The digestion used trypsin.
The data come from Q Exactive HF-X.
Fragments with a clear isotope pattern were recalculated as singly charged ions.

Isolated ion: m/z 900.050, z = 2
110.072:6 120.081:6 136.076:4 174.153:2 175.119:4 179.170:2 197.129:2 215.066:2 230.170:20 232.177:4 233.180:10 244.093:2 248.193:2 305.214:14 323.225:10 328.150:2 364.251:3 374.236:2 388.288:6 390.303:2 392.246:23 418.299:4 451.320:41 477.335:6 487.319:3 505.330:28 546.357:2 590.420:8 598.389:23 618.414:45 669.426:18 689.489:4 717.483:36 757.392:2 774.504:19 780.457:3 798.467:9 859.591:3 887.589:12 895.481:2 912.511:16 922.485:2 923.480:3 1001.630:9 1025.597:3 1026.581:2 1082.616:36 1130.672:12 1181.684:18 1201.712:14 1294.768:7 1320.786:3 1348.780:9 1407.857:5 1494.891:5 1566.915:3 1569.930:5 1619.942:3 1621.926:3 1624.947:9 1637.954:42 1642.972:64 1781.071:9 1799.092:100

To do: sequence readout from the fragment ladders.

With m/z 900.050 and charge 2+, the precursor has a neutral mass of 1798.085 Da.

y ladder from the C-terminus, baseline water + proton = 19.018:
y1 451.320: +432.302 = K(+304.21)
y2 598.389: +147.069 = F
y3 669.426: +71.037 = A
y4 798.467: +129.041 = E
y5 912.511: +114.044 = N
y6 1025.597: +113.086 = L/I
y7 1082.616: +57.019 = G
y8 1181.684: +99.068 = V
y9 1294.768: +113.084 = L/I
y10 1407.857: +113.089 = L/I
From: last y ion; to: whole peptide (MH+); difference: 391.24 = S with the terminal +304.21

b ladder from the N-terminus, baseline proton = 1.007:
b1 392.246: +391.239 = S with the terminal +304.21
b2 505.330: +113.084 = L/I
b3 618.414: +113.084 = L/I
b4 717.483: +99.069 = V
b5 774.504: +57.021 = G
b6 887.589: +113.085 = L/I
b7 1001.630: +114.041 = N
b8 1130.672: +129.042 = E
b9 1201.712: +71.040 = A
b10 1348.780: +147.068 = F
What remains between the final b ion and the whole peptide (MH+, less water)? 432.30 = K(+304.21)

This spectrum was matched to [TMTpro]-SLLVGLNEAFK[TMTpro], which has a computed mass of 1798.085 Da. Caveat: nothing in these steps tells L from I.

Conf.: 99%
Peak assignments:
- y1, 451.320
- y2, 598.389
- y3, 669.426
- y4, 798.467
- y5, 912.511
- y6, 1025.597
- y7, 1082.616
- y8, 1181.684
- y9, 1294.768
- y10, 1407.857
- b1, 392.246
- b2, 505.330
- b3, 618.414
- b4, 717.483
- b5, 774.504
- b6, 887.589
- b7, 1001.630
- b8, 1130.672
- b9, 1201.712
- b10, 1348.780
- y4-H2O, 780.457
- y5-NH3, 895.481
- b2-H2O, 487.319
- a1, 364.251
- a2, 477.335
- a3, 590.420
- a4, 689.489
- a6, 859.591
- a10, 1320.786
- prec, 1799.092
- NE internal, 244.093
- immonium F, 120.081
- tag ion, 305.214